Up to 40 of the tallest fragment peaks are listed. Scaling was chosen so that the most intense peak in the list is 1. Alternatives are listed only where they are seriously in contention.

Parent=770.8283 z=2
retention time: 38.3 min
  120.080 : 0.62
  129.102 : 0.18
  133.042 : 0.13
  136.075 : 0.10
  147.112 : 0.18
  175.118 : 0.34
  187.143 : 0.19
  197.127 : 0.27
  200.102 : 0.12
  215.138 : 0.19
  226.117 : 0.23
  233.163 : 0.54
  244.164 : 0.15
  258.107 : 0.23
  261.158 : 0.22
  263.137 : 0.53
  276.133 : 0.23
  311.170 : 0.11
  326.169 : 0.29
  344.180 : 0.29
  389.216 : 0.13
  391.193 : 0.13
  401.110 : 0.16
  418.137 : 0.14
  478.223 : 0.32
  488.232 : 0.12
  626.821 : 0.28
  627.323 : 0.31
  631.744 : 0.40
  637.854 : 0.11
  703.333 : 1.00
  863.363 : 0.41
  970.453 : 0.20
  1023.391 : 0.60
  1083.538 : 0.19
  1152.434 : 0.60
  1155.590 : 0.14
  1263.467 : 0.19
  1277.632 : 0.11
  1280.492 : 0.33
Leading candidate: LFQEC[Carbamidomethyl]C[Carbamidomethyl]PQSTDR
Probability: 99%
Modified residues: carbamidomethylation on C5 and carbamidomethylation on C6
Protein: Heterogeneous nuclear ribonucleoprotein K (HNRNPK, A0A671V346)
Taxon: Sparus aurata
Observed mass: 1539.642 Da
Residues the ladder does not order: L1-F2, P7-Q8, T10-D11
Fragment matches:
120.080,F immonium
133.042,C(cam) immonium
175.118,y1
226.117,internal PQ
233.163,a2
258.107,internal QE
261.158,b2
276.133,internal FQ
389.216,b3
391.193,y3
418.137,internal QEC[Carbamidomethyl]
478.223,y4
631.744,y10-H2O 2+
703.333,y6
863.363,y7
1023.391,y8
1152.434,y9
1263.467,y10-NH3
1280.492,y10

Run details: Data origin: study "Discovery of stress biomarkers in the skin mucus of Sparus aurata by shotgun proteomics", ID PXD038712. Sample species: Sparus aurata. Recorded for this sample: material: skin mucus; treatment: hypoxia. Protease used: trypsin. Acquired on Q Exactive.